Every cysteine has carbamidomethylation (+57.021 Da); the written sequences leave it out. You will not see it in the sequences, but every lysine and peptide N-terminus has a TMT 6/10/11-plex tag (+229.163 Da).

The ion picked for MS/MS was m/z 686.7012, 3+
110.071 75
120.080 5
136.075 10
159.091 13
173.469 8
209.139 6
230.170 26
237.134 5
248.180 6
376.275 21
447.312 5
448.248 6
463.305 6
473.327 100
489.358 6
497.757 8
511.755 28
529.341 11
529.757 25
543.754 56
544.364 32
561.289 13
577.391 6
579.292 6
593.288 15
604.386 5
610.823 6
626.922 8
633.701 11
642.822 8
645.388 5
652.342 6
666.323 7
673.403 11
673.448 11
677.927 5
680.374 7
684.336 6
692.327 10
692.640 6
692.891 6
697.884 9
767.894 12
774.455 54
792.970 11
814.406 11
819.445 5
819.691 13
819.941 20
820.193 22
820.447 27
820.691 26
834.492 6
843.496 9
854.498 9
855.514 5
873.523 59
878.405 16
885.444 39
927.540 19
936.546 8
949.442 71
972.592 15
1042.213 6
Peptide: M[Oxidation]EWWAHVVTEAPK
Estimated confidence: 99%
Alternative assignments: none found
PTMs: oxidation on M1 | Elemental formula: C90[13C]8H146N20[15N]2O24S | Mass error: +0.4 ppm | Intensity explained: 60% | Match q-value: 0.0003 | Protein: Nuclear movement protein nudC (CTHT_0060780, G0SF47) | Protein positions: 132-144 | Taxon: Chaetomium thermophilum | Precursor neutral mass: 2057.082 Da | Residues the ladder does not order: M1-W3
Annotation: immonium H = 110.071; immonium W = 159.091; internal-HV-CO = 209.139; tag ion = 230.170; internal-HV = 237.134; y1 = 376.275; y2 = 473.327; b6 2+ = 543.754; y3 = 544.364; b7 2+ = 593.288; b8 2+ = 642.822; y4 = 673.403; b9-H2O 2+ = 684.336; b3 = 692.327; y5 = 774.455; b4-CH4SO = 814.406; y6-H2O = 855.514; y6 = 873.523; b4 = 878.405; b5-CH4SO = 885.444; b5 = 949.442; y7 = 972.592

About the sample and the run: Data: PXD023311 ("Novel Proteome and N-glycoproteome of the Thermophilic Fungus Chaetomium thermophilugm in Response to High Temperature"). The origin of the sample is Thermochaetoides thermophila. Experimental condition: strain: CGMCC 3.17990; material: mycelium; medium: CCM medium; time: 3 days growth; temperature: 30, 50 and 55 °C mixed in one TMT set; fraction: 7. Cleaved with trypsin. Instrument: Q Exactive Plus; fragmentation: HCD.